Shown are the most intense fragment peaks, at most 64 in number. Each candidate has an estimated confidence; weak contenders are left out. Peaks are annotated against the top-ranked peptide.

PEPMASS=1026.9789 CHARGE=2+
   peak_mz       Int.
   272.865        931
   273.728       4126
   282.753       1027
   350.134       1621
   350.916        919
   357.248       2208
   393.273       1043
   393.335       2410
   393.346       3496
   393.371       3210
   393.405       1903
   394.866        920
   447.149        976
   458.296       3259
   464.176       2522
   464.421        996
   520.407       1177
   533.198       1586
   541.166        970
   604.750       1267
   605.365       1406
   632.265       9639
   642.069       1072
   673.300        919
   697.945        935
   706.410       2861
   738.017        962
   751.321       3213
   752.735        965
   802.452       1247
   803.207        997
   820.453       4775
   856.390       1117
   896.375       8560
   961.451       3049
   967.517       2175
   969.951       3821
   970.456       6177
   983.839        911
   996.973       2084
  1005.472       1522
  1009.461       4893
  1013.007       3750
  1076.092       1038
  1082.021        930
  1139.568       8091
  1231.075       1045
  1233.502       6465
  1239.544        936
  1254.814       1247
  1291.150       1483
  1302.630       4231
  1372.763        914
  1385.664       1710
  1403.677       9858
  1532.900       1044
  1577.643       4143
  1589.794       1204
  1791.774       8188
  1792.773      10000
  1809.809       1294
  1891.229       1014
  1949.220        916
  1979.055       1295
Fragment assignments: 357.248 = y3 +IPK, 458.296 = y4 +T, 605.365 = y5 +F, 706.410 = y6 +T, 820.453 = y7 +N, 967.517 = y8 +F, 1139.568 = y10 +DG, 1302.630 = y11 +Y, 1403.677 = y12 +T, 969.951 = y17²⁺, 464.176 = b4, 751.321 = b7 +SVT, 1233.502 = b11, 1385.664 = y12-H2O, 533.198 = b5-H2O, 632.265 = b6-H2O, 896.375 = b8-H2O, 1577.643 = b14-H2O, 1791.774 = b16-H2O, 1792.773 = b16-NH3, 350.134 = internal GEY, 970.456 = y17²⁺ 13C
Peptide candidates:
1. [+43.0058]-AGEYSVTYDGFNTFTIPK: 75%
2. other: 25%
Neutral mass: 2051.943 Da

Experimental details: Source species: Mus musculus. Recorded for this sample: genotype: humanized sickle cell disease (Townes); material: urinary exosomes. The proteins underwent trypsin digestion. Spectra were acquired by CID fragmentation; the instrument was LTQ Orbitrap.